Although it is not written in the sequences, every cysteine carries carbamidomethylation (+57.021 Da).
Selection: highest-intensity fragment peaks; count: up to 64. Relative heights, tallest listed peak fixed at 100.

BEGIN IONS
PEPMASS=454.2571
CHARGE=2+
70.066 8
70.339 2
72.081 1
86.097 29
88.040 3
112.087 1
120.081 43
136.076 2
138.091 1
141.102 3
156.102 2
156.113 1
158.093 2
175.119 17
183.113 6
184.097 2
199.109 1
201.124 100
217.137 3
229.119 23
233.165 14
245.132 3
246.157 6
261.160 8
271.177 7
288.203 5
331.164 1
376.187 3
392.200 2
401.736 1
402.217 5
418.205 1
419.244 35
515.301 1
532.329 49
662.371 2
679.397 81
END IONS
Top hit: DLFIMLR (0.99)
Elemental formula: C42H70N10O10S
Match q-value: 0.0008
Order not fixed by the main ion series: D1-L2
Ions assigned:
m/z 201.124: a2
m/z 679.397: y5
m/z 532.329: y4
m/z 120.081: Imm-F
m/z 419.244: y3
m/z 86.097: Imm-L/I
m/z 229.119: b2
m/z 175.119: y1
m/z 233.165: int. LF-CO
m/z 261.160: int. LF
m/z 271.177: y2-NH3
m/z 402.217: y3-NH3
m/z 288.203: y2
m/z 376.187: b3
m/z 245.132: int. IM
m/z 88.040: a1
m/z 217.137: int. IM-CO
m/z 392.200: int. FIM
m/z 158.093: y1-NH3
m/z 662.371: y5-NH3
m/z 112.087: Imm-R-NH3
m/z 515.301: y4-NH3

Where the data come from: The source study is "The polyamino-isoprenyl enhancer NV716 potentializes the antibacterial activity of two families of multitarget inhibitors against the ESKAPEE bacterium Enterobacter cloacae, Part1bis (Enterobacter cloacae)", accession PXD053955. The biological source of the sample is Enterobacter cloacae. Experimental condition: strain: ATCC 23355; material: cell lysate; extract: streptavidin enrichment of click-labelled proteins. The proteins underwent trypsin digestion. Instrument of acquisition: Q Exactive Plus. Fragment m/z values are singly charged equivalents where a charge could be assigned, and as recorded otherwise.